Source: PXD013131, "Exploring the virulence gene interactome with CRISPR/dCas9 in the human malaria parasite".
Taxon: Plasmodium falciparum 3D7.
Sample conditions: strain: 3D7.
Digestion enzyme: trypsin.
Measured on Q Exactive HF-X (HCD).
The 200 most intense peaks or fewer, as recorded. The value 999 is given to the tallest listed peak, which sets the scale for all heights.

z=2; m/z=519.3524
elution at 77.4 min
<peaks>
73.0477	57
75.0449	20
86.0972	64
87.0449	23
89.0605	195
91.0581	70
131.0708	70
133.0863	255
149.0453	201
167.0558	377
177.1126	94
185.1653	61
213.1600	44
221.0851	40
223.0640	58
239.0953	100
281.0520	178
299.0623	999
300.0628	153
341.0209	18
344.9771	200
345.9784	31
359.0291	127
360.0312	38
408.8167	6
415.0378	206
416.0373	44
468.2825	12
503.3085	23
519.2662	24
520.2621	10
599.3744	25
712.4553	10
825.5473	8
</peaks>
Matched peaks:
- y5, 599.3744
- y6, 712.4553
- y7, 825.5473
- b2, 213.1600
- a2, 185.1653
- imm(L/I), 86.0972
Best match: IVLLPLEKI
Certainty: 0.90
Elemental formula: C51H92N10O12
Precursor error: +0.6 ppm
Matched intensity: 6%
Bonds covered: 3 of 8
From protein: Aminomethyltransferase, putative (PF3D7_1452200, Q8IKV4)
Taxon: Plasmodium falciparum
Order not shown by the fragments: I1-V2, P5-I9